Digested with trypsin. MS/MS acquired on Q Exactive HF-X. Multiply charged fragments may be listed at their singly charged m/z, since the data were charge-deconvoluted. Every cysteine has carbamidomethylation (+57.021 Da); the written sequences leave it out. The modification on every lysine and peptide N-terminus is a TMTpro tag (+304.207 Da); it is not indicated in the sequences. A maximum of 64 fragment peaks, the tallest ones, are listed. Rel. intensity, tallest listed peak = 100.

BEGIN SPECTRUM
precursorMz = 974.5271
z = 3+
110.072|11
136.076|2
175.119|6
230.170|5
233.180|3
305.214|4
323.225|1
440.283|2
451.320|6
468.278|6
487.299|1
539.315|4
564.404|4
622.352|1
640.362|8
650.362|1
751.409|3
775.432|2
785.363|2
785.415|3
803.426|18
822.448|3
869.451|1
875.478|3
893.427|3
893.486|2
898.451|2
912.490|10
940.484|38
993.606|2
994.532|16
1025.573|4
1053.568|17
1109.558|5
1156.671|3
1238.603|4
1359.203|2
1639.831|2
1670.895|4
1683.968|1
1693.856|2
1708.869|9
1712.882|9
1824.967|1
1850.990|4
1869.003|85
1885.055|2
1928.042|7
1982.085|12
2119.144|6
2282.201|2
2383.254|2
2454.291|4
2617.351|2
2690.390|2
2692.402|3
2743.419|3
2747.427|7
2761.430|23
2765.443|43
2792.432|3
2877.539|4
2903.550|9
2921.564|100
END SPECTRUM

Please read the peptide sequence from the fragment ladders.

The precursor ion at m/z 974.5271 carries charge 3+, so its neutral mass is 2920.559 Da.

Beginning at water plus a proton (19.018), read the y ions from the C-terminus:
y1 175.119: +156.101 = R
y? 487.299: +312.180 = a stretch that the mass alone does not identify
y? 650.362: +163.063 = Y
y? 751.409: +101.047 = T
y? 822.448: +71.039 = A
y? 893.486: +71.038 = A
y? 994.532: +101.046 = T
y? 1109.558: +115.026 = D
y? 1238.603: +129.045 = E
y? 1670.895: +432.292 = K(+304.21)
y? 1869.003: +198.108 = possibly P + T
y? 1982.085: +113.082 = L/I
y? 2119.144: +137.059 = H
y? 2282.201: +163.057 = Y
y? 2383.254: +101.053 = T
y? 2454.291: +71.037 = A
The whole peptide (MH+) lies 467.28 above the last y ion, matching Y with the terminal +304.21

Start at 1.007 (a proton) and follow the b series from the N-terminus:
b1 468.278: +467.271 = Y with the terminal +304.21
b2 539.315: +71.037 = A
b3 640.362: +101.047 = T
b4 803.426: +163.064 = Y
b5 940.484: +137.058 = H
b6 1053.568: +113.084 = L/I
b? 1683.968: +630.400 = a stretch that the mass alone does not identify
b? 1928.042: +244.074 = possibly D + E, or M(+15.99) + P

These singly charged ions give only part of the sequence: YATYHL{198.108}KEDTAATY{312.180}R. L = Leu or Ile.

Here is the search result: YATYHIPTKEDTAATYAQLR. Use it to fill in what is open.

- PT: calculated 198.100, observed 198.108
- AQL: calculated 312.180, observed 312.180
Total: 2920.558 Da calculated, 2920.559 Da from the precursor.

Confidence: 99%
Peak assignments: 2921.564 (precursor) | 1869.003 (y14) | 940.484 (b5) | 803.426 (b4) | 1053.568 (b6) | 994.532 (y9) | 1982.085 (y15) | 110.072 (imm(H)) | 912.490 (a5) | 640.362 (b3) | 1928.042 (b11) | 175.119 (y1) | 2119.144 (y16) | 468.278 (b1) | 1109.558 (y10) | 1238.603 (y11) | 1850.990 (y14-18) | 539.315 (b2) | 1025.573 (a6) | 1670.895 (y12) | 2454.291 (y19) | 305.214 (whole tag) | 785.415 (b4-18) | 875.478 (y8-18) | 822.448 (y7) | 751.409 (y6) | 2282.201 (y17) | 2617.351 (b18-17) | 2383.254 (y18) | 775.432 (a4) | 893.486 (y8) | 136.076 (imm(Y)) | 440.283 (a1) | 487.299 (y4) | 1683.968 (b9) | 622.352 (b3-18) | 650.362 (y5)